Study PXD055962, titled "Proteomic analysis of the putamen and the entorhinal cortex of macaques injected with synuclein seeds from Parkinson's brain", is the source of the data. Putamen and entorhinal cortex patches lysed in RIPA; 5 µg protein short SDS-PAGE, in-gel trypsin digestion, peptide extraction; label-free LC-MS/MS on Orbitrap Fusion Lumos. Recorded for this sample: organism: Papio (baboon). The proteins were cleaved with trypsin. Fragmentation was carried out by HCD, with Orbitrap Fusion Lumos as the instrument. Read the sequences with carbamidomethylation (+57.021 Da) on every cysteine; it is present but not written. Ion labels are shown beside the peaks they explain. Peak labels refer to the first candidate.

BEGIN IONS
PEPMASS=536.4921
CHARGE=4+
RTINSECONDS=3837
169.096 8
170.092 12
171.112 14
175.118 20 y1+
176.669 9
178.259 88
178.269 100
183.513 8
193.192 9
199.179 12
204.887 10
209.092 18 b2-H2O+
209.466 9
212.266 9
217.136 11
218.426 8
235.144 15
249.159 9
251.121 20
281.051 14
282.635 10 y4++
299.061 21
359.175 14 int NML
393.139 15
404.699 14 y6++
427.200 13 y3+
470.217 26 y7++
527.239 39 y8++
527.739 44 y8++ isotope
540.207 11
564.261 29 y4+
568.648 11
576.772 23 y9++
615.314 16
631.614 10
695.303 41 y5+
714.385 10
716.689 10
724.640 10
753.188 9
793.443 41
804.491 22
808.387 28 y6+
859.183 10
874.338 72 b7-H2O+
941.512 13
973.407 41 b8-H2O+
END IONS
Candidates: {"EPDCFKDVVNMLMHHDR": 0.99}
Calculated monoisotopic mass: 2141.9445 Da
Share of listed intensity explained: 43%
Bond coverage: 8 of 16
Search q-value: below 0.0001